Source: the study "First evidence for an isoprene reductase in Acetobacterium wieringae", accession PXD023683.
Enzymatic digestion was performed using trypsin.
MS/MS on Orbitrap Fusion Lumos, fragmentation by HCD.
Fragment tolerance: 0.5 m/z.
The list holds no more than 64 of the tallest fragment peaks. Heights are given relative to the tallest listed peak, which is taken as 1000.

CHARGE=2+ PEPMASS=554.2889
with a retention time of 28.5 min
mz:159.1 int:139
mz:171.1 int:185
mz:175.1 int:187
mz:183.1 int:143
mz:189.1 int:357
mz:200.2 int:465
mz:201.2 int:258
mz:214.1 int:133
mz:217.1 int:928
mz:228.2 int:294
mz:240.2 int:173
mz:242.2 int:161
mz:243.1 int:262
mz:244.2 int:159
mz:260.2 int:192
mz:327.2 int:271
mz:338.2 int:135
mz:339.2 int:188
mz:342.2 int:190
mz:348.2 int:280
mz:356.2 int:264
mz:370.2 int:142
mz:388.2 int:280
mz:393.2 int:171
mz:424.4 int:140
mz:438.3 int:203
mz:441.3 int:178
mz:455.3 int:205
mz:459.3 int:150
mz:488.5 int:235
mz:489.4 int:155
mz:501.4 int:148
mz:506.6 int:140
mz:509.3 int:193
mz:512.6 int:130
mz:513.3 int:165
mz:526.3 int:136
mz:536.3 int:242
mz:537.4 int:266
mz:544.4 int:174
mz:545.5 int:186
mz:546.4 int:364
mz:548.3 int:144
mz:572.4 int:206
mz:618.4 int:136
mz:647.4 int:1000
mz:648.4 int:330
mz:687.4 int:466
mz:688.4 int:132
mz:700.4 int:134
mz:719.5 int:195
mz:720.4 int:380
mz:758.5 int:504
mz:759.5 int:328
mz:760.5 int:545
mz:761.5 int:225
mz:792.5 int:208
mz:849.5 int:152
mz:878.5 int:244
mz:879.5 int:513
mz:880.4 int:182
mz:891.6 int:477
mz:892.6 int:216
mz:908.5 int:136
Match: SEMITSAQLK, almost certain
Modified residues: none | Theoretical neutral mass: 1106.5642 Da | Share of listed intensity explained: 39% | Bond coverage: 7 of 9 | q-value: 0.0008
Peaks accounted for: 647.4 (y6) | 217.1 (b2) | 760.5 (y7) | 891.6 (y8) | 720.4 (b7) | 546.4 (y5) | 189.1 (a2) | 648.4 (y6 13C) | 348.2 (b3) | 388.2 (y3) | 761.5 (y7 13C) | 892.6 (y8 13C) | 260.2 (y2) | 545.5 (p-18(2+)) | 441.3 (y4-18) | 242.2 (y2-18) | 459.3 (y4)